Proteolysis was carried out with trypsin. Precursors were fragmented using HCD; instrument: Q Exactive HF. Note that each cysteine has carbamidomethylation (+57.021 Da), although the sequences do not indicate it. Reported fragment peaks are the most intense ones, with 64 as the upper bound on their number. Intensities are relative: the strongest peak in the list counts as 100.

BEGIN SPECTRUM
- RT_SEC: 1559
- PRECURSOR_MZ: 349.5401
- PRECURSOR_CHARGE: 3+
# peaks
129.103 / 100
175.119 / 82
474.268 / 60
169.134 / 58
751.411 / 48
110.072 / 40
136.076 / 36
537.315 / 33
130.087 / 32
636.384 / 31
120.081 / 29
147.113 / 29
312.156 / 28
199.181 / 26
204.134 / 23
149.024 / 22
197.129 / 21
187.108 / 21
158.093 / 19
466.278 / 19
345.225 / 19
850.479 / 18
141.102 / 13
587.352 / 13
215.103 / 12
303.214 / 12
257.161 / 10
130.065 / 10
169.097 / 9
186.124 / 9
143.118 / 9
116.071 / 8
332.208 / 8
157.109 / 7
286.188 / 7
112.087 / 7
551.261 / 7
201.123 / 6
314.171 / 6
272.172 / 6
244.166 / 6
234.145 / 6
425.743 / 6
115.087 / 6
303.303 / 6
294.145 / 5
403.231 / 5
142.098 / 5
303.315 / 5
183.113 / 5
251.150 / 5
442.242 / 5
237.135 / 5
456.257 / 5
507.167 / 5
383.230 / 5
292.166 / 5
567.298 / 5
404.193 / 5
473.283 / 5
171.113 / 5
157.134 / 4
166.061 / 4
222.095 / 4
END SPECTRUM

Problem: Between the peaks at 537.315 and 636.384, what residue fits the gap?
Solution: With a residue mass of 99.068, valine (V) matches the gap of 99.069.

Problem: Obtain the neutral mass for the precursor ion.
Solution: 1045.598 Da. Working: subtract the proton mass 1.00728 from the m/z, then multiply by 3.

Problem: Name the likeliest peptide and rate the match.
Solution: VPVDVAYKR (confidence 99%)

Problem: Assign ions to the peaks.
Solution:
- y1, 175.119
- y8^2, 474.268
- a2, 169.134
- y6, 751.411
- imm(Y), 136.076
- y4, 537.315
- y5, 636.384
- internal PVD, 312.156
- b2, 197.129
- internal VD-28, 187.108
- y1-17, 158.093
- y3, 466.278
- y7, 850.479
- internal VD, 215.103
- y2, 303.214
- internal VA-28, 143.118
- y1-18, 157.109
- y2-17, 286.188
- imm(R-17), 112.087
- internal VDV, 314.171
- y7^2, 425.743
- internal YK, 292.166
- internal VA, 171.113

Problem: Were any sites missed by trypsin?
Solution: The count is 1, after K8.